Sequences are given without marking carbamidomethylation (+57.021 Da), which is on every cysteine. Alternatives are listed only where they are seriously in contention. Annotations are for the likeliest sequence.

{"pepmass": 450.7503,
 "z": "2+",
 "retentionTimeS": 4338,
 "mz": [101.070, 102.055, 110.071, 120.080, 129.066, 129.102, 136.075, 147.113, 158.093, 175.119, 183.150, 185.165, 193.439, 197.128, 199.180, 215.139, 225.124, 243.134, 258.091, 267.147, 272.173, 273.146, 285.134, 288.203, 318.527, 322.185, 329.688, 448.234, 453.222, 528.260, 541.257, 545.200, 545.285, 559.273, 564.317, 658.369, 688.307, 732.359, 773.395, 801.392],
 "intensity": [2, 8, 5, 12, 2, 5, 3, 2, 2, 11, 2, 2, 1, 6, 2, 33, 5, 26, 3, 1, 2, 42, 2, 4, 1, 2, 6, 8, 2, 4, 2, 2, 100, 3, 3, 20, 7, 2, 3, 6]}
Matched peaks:
y1 +R 175.119
y2 +L 288.203
y3 +C 448.234
y4 +P 545.285
y4^2+ 273.146
y5 +L 658.369
y5^2+ 329.688
b2 +EL 243.134
y1-NH3 158.093
y4-NH3 528.260
b2-H2O 225.124
a1 102.055
a2 215.139
PC internal 258.091
Peptide: ELLPCLR
Match confidence: almost certain, 99%
Modifications: only the fixed ones
Theoretical neutral mass: 899.4899 Da
Intensity explained: 77%
Bond coverage: 5 of 6
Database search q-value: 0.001
Precursor neutral mass: 899.486 Da
Residues whose order the peaks leave open: E1-L2

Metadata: Species of origin: Cricetulus griseus. Experimental condition: strain: CHO-K1 (monoclonal antibody producing); material: cells; medium: SFM-II; treatment: temperature shift to 31 °C. Digestion enzyme: trypsin. Acquisition: HCD on Orbitrap Eclipse.